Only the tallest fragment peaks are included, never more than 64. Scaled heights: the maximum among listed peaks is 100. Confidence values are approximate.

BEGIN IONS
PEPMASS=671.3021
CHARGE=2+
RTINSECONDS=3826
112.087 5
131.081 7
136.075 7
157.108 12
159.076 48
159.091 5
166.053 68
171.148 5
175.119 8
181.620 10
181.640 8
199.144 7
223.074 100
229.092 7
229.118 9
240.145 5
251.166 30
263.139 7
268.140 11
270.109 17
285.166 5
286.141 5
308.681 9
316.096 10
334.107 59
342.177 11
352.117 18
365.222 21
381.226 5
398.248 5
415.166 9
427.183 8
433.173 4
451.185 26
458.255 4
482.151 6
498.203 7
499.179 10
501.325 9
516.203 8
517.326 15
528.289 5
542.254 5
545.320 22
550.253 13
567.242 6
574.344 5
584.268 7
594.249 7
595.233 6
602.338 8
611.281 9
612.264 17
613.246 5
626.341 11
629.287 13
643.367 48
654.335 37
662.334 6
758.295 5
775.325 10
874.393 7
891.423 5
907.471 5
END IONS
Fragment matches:
* 166.053 = y1 +M[Oxidation]
* 223.074 = y2 +G
* 352.117 = y3 +E
* 451.185 = y4 +V
* 550.253 = y5 +V
* 159.076 = b2 +SA
* 516.203 = b5 +ENN
* 629.287 = b6 +L
* 891.423 = b8 +YV
* 334.107 = y3-H2O
* 433.173 = y4-H2O
* 270.109 = b3-H2O
* 499.179 = b5-NH3
* 611.281 = b6-H2O
* 612.264 = b6-NH3
* 775.325 = b7-NH3
* 874.393 = b8-NH3
* 131.081 = a2
* 171.148 = VV-CO internal
* 199.144 = VV internal
* 229.092 = NN internal
* 229.118 = VE internal
* 263.139 = YV internal
* 286.141 = VEG internal
* 342.177 = NNL internal
* 136.075 = imm(Y)
What it could be:
1) SAENNLYVVEGM[Oxidation] | firm
Mods: oxidation on M12
Formula: C56H88N14O22S
Monoisotopic mass: 1340.5918 Da
Mass error: -1.6 ppm
Backbone bonds with an ion: 8 of 11
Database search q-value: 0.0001
Observed mass: 1340.590 Da
Specificity: one end was not made by the enzyme
Order not fixed by the main ion series: S1-A2, E3-N5

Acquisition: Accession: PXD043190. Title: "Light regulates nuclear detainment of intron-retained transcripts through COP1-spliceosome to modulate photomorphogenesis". The biological material was derived from Arabidopsis thaliana. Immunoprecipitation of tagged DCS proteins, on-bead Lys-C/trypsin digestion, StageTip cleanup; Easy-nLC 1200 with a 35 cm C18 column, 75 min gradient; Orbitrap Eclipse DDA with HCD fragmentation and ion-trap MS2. Sample details: genotype: DCS1 overexpression (YFP tag); treatment: immunoprecipitation bait DCS1 (YFP tag). Protease for the digest: trypsin. Peptides were fragmented with HCD.